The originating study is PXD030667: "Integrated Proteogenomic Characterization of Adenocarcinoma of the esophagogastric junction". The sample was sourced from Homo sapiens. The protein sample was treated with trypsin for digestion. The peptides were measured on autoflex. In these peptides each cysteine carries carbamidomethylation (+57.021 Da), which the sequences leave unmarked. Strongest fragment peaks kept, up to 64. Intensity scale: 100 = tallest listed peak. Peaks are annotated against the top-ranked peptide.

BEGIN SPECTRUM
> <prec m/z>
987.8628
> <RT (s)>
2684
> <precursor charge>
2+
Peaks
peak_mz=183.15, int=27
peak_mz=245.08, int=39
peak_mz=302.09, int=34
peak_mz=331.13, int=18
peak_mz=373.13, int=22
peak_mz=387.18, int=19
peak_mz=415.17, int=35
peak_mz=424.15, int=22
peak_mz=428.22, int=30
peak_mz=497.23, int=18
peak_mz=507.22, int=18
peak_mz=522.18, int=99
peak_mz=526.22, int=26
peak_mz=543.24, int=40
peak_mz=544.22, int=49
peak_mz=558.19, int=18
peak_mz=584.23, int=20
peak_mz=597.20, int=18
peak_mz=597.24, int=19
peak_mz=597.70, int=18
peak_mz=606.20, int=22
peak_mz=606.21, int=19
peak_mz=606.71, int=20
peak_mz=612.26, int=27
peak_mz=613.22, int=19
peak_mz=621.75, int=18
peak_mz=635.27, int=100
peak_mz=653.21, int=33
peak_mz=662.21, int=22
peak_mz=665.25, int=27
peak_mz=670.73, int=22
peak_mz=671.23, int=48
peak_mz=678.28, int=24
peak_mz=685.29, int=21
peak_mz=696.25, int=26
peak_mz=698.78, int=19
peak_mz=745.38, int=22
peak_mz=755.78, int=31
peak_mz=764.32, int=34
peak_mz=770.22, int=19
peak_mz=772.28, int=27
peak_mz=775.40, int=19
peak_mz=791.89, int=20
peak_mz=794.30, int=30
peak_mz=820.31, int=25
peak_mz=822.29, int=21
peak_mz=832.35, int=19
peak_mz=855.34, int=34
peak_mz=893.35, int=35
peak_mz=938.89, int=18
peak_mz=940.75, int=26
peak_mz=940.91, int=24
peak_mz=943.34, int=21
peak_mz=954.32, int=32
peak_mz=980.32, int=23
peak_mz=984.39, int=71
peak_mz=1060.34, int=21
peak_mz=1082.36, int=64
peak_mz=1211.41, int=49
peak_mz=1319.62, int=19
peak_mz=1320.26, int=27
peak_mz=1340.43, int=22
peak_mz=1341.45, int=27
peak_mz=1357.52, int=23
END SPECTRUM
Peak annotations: 635.27 y6; 522.18 y5; 984.39 b10-H3PO4; 1082.36 b10; 1211.41 b11; 543.24 b6; 893.35 y8; 764.32 y7; 855.34 b9-H3PO4; 428.22 b5; 1341.45 b12 isotope; 612.26 b7-H3PO4; 373.13 internal ENE; 1340.43 b12; 938.89 precursor-H3PO4++
Candidate: ALGGEDS(+79.97)ENEEELGDEAM (90%)
PTMs: phosphorylation on S7 | Chemical formula: C74H116N19O40PS | Theoretical neutral mass: 1973.7085 Da | Bonds covered: 6 of 17 | Source protein: Myb-binding protein 1A (MYBBP1A, Q9BQG0) | Protein positions: 769-786 | Organism: Homo sapiens | Order not shown by the fragments: A1-E5, S7-E10, G14-M18